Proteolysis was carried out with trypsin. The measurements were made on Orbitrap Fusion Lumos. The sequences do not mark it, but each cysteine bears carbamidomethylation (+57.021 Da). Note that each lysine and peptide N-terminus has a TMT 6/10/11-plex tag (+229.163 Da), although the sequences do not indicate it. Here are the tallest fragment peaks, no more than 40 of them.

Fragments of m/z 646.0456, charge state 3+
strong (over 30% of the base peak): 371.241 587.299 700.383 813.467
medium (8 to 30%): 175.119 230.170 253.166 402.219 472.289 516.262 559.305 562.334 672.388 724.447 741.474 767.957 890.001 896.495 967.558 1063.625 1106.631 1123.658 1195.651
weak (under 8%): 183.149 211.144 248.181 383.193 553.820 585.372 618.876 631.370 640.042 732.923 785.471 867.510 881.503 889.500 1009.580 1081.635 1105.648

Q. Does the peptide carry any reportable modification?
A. Negative.

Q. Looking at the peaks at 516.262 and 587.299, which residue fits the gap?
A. The difference is 71.037, which corresponds to alanine (A), residue mass 71.037.

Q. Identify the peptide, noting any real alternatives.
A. GDNALLPIGDLRPVTR
Chance of being right: 99%

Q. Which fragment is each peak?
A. 371.241 y6++; 700.383 b5; 587.299 b4; 813.467 b6; 1106.631 y10-NH3; 472.289 y4; 175.119 y1; 516.262 b3; 896.495 y8-NH3; 672.388 a5; 562.334 y10++; 767.957 y14++; 402.219 b2; 559.305 a4; 1195.651 b10; 1123.658 y10; 724.447 y6-NH3; 230.170 tag ion; 741.474 y6; 183.149 int(LP-CO); 785.471 a6; 1009.580 y9-NH3; 553.820 y10-NH3++; 881.503 b15++; 640.042 precursor-H2O+++; 732.923 b12++; 1105.648 y10-H2O; 618.876 y11++; 211.144 int(LP); 383.193 int(PIGD)

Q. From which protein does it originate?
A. Intercellular adhesion molecule 1 (ICAM1, A0ABI7Z913), residues 434 to 449.

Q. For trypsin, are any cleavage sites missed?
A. There are none.

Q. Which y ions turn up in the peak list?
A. y1, y4, y6, y10, y11 and y14.

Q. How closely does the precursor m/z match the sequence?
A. m/z calculated: 646.0441. Resulting error: +2.3 ppm.